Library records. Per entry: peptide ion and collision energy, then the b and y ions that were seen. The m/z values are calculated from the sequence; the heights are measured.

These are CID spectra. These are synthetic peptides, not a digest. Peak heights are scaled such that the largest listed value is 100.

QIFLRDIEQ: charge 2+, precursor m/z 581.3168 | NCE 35
242.150	25	b2
276.119	50	y2
389.218	25	b3
460.745	38	y7++
508.282	25	b8++
660.331	62	y5
773.430	38	b6
886.515	50	b7
920.484	100	y7
1015.557	75	b8

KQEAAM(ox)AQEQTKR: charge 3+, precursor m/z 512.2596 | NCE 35
175.119	5	y1
338.160	5	b6++
386.203	7	b3
395.214	5	y6++
404.262	7	y3
430.733	26	y7++
502.229	2	b9++
504.251	7	y8++
528.278	7	b5
532.320	10	y4
575.288	12	y10++
639.809	29	y11++
661.363	21	y5
675.313	7	b6
703.838	100	y12++
789.421	5	y6
860.458	7	y7

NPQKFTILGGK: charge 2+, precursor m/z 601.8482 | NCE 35
204.134	7	y2
244.166	4	y5++
261.156	40	y3
340.162	2	b3
374.240	33	y4
415.232	1	b7++
432.271	2	y8++
468.257	26	b4
487.324	20	y5
496.300	2	y9++
500.285	7	b9++
528.795	6	b10++
544.827	100	y10++
588.372	23	y6
615.325	12	b5
716.373	8	b6
735.440	54	y7
829.457	21	b7
863.535	6	y8
942.541	37	b8
999.562	11	b9
1056.584	14	b10
1088.646	3	y10

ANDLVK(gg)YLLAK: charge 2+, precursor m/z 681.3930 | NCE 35
218.150	14	y2
301.114	24	b3
331.234	28	y3
414.198	14	b4
425.263	3	y6++
444.318	20	y4
474.797	4	y7++
513.267	20	b5
531.340	14	y8++
588.853	36	y9++
607.381	58	y5
608.340	13	b10++
645.874	11	y10++
755.405	18	b6
849.519	100	y6
918.468	9	b7
948.588	62	y7
1031.552	27	b8
1061.672	17	y8
1144.636	32	b9
1176.699	10	y9
1215.673	19	b10

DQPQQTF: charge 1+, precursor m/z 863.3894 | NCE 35
395.193	2	y3
469.204	2	b4
597.263	13	b5
620.304	100	y5
698.310	35	b6
748.362	2	y6

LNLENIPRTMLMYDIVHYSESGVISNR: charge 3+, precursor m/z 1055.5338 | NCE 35
341.218	4	b3
376.194	6	y3
470.261	4	b4
489.278	6	y4
556.273	4	y10++
584.304	4	b5
588.346	4	y5
591.819	4	b10++
624.802	19	y11++
645.368	15	y6
648.361	4	b11++
674.336	15	y12++
697.388	11	b6
713.881	4	b12++
730.878	21	y13++
732.400	40	y7
788.392	4	y14++
794.441	6	b7
795.413	9	b13++
852.926	30	b14++
861.442	23	y8
869.923	9	y15++
909.468	17	b15++
935.444	6	y16++
948.474	100	y9
950.542	28	b8
959.002	11	b16++
991.986	13	y17++
1027.532	26	b17++
1108.030	9	y19++
1109.063	49	b18++
1111.538	98	y10
1152.579	21	b19++
1182.630	6	b10
1186.080	9	y20++
1217.101	4	b20++
1234.607	23	y21++
1248.597	68	y11
1260.617	15	b21++
1291.149	17	y22++
1295.714	13	b11
1338.662	26	b23++
1347.665	23	y12
1395.204	28	b24++
1412.692	6	y24++
1426.755	4	b12
1438.720	6	b25++
1460.749	13	y13
1469.234	6	y25++
1495.741	13	b26++
1575.776	9	y14
1589.818	4	b13
1704.845	19	b14
1817.929	6	b15
1916.997	26	b16